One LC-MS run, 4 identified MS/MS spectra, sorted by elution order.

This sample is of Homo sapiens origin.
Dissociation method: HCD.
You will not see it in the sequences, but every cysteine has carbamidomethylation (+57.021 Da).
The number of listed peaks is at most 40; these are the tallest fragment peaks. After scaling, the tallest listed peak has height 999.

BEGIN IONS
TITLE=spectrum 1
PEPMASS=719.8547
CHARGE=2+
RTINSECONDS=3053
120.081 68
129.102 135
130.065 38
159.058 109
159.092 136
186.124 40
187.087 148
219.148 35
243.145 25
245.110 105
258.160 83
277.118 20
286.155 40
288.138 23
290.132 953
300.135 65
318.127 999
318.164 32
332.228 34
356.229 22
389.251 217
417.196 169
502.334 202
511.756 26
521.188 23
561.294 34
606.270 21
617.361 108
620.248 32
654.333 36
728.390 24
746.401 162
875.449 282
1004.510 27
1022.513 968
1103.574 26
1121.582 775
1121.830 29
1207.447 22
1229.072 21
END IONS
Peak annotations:
- 332.228: y3 +GKK
- 389.251: y4 +G
- 502.334: y5 +I
- 617.361: y6 +D
- 746.401: y7 +E
- 875.449: y8 +E
- 1022.513: y9 +F
- 511.756: y9 2+
- 1121.582: y10 +V
- 561.294: y10 2+
- 654.333: y11 2+ +W
- 318.127: b2 +MW
- 417.196: b3 +V
- 129.102: y1-H2O
- 728.390: y7-H2O
- 1004.510: y9-H2O
- 1103.574: y10-H2O
- 290.132: a2
- 186.124: int GK
- 243.145: int GGK
- 258.160: int WV-CO
- 277.118: int FE
- 286.155: int WV
- 356.229: int IGGK
- 521.188: int FEED
- 120.081: F immonium
- 159.092: W immonium
Putative peptide: MWVFEEDIGGKK
Certainty: 0.99
Competing matches: none
Precursor error: -1.0 ppm | Protein match: Glycerol-3-phosphate dehydrogenase [NAD(+)], cytoplasmic (GPD1, P21695) | Stretches of unproven order: G10-K12

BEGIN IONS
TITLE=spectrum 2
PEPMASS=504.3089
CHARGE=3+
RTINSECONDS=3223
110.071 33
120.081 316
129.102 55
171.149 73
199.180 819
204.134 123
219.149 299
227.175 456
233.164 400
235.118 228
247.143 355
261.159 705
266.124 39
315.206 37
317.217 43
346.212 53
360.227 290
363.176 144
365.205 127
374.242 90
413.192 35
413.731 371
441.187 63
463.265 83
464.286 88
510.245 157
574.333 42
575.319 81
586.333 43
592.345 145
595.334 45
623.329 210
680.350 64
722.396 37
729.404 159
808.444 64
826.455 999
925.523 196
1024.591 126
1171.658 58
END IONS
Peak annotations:
- 204.134: y2 +GK
- 317.217: y3 +I
- 464.286: y4 +F
- 592.345: y5 +Q
- 729.404: y6 +H
- 365.205: y6 2+
- 826.455: y7 +P
- 413.731: y7 2+
- 925.523: y8 +V
- 463.265: y8 2+
- 1024.591: y9 +V
- 1171.658: y10 +F
- 586.333: y10 2+
- 227.175: b2 +IL
- 129.102: y1-H2O
- 575.319: y5-NH3
- 199.180: a2
- 219.149: int FV-CO
- 233.164: int IF-CO
- 235.118: int PH
- 247.143: int FV
- 261.159: int IF
- 266.124: int HQ
- 346.212: int FVV
- 360.227: int IFV
- 363.176: int PHQ
- 374.242: int LIF
- 413.192: int HQF
- 510.245: int PHQF
- 623.329: int PHQFI
- 680.350: int PHQFIG
- 110.071: H immonium
- 120.081: F immonium
Putative peptide: ILIFVVPHQFIGK
Certainty: 0.99
Competing matches: none
Precursor error: -1.5 ppm | Protein match: Glycerol-3-phosphate dehydrogenase [NAD(+)], cytoplasmic (GPD1, P21695) | Stretches of unproven order: G12-K13

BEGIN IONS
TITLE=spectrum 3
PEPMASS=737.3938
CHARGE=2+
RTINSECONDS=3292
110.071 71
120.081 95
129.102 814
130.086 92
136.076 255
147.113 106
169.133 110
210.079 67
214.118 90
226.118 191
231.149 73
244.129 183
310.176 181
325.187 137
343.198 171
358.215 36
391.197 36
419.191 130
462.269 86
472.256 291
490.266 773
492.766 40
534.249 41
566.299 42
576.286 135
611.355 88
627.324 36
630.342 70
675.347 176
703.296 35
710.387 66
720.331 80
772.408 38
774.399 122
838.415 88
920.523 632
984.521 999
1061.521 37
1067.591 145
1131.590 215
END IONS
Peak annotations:
- 147.113: y1 +K
- 310.176: y2 +Y
- 984.521: y8
- 492.766: y8 2+
- 1131.590: y9 +F
- 566.299: y9 2+
- 630.342: y10 2+ +K
- 343.198: b3 +VDK
- 490.266: b4 +F
- 129.102: y1-H2O
- 130.086: y1-NH3
- 462.269: y4-H2O
- 710.387: y6-CH4SO
- 920.523: y8-CH4SO
- 1067.591: y9-CH4SO
- 325.187: b3-H2O
- 472.256: b4-H2O
- 244.129: int DK
- 358.215: int FPL
- 391.197: int DKF
- 576.286: int PLFM[+15.9949]A
- 120.081: F immonium
- 136.076: Y immonium
Putative peptide: VDKFPLFM[+15.9949]AVYK
Certainty: 0.99
Competing matches: none
Precursor error: -0.5 ppm | Protein match: Glycerol-3-phosphate dehydrogenase [NAD(+)], cytoplasmic (GPD1, P21695) | Stretches of unproven order: V1-D2, P5-V10

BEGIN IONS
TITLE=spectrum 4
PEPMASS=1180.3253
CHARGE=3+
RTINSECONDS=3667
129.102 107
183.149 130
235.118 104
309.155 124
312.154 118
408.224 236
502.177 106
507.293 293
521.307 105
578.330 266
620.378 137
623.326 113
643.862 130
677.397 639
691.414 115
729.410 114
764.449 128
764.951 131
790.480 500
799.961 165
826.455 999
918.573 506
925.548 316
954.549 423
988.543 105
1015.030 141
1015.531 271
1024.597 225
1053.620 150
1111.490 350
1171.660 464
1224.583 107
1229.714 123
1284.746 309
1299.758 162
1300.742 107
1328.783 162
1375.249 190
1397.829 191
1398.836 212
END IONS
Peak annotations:
- 729.410: y6
- 826.455: y7 +P
- 1024.597: y9 +VV
- 1171.660: y10 +F
- 1284.746: y11 +I
- 1397.829: y12 +L
- 918.573: b9
- 1229.714: b12 +PDV
- 1328.783: b13 +V
- 764.449: b15 2+ +QA
- 799.961: b16 2+ +A
- 1015.030: b20 2+
- 129.102: y1-H2O
- 309.155: int PPN
- 312.154: int VPD
- 408.224: int PPNV
- 507.293: int PPNVV
- 578.330: int PPNVVA
- 623.326: int PHQFI
- 764.951: b15 2+ isotope
- 1015.531: b20 2+ isotope
- 1398.836: y12 isotope
Putative peptide: KLPPNVVAVPDVVQAAEDADILIFVVPHQFIGK
Certainty: 0.90
Competing matches: none
Precursor error: -1.7 ppm | Protein match: Glycerol-3-phosphate dehydrogenase [NAD(+)], cytoplasmic (GPD1, P21695) | Stretches of unproven order: K1-V9, P10-V12, Q14-A15, E17-D20, H28-K33